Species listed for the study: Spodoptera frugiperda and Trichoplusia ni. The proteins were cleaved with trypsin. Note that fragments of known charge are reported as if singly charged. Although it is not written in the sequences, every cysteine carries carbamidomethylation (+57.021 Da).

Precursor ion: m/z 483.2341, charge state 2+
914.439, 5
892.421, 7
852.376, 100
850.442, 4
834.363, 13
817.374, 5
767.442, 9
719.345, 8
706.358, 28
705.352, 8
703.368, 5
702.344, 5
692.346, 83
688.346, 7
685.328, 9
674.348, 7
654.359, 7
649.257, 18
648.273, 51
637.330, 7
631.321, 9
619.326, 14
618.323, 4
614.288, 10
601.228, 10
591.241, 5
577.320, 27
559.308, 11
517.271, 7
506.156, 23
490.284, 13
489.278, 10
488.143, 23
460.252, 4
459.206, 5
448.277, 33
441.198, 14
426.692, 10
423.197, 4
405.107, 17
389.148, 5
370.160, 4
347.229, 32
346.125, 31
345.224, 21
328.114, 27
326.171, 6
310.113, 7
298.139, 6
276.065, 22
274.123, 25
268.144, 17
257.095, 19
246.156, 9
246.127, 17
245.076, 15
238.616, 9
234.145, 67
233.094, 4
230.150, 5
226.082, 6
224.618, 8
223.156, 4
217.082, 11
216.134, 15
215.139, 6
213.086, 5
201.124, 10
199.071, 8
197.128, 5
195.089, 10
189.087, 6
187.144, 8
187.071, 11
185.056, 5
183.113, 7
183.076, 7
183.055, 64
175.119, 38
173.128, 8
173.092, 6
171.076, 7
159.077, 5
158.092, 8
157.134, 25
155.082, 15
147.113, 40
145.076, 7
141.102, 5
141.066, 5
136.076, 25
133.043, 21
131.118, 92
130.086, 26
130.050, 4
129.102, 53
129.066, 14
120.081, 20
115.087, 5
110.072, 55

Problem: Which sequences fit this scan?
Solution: LCDETLSK
Confidence: very strong

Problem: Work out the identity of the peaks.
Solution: y1 at 147.113, y2 at 234.145, y3 at 347.229, y4 at 448.277, y5 at 577.320, y6 at 692.346, y7 at 852.376, y7^2 at 426.692, b2 at 274.123, b3 at 389.148, y1-18 at 129.102, y1-17 at 130.086, y2-18 at 216.134, y5-18 at 559.308, y7-18 at 834.363, b5-18 at 601.228, a2 at 246.127, DET-18 internal at 328.114, DET internal at 346.125, CDE internal at 405.107, DETL internal at 459.206, CDET internal at 506.156, immonium C(cam) at 133.043

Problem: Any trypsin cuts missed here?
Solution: No missed sites.

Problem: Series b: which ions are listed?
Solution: b2 and b3.

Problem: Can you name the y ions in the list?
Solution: y1, y2, y3, y4, y5, y6 and y7.

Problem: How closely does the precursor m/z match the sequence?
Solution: The calculated value is m/z 483.2341, and the resulting error is +0.1 ppm.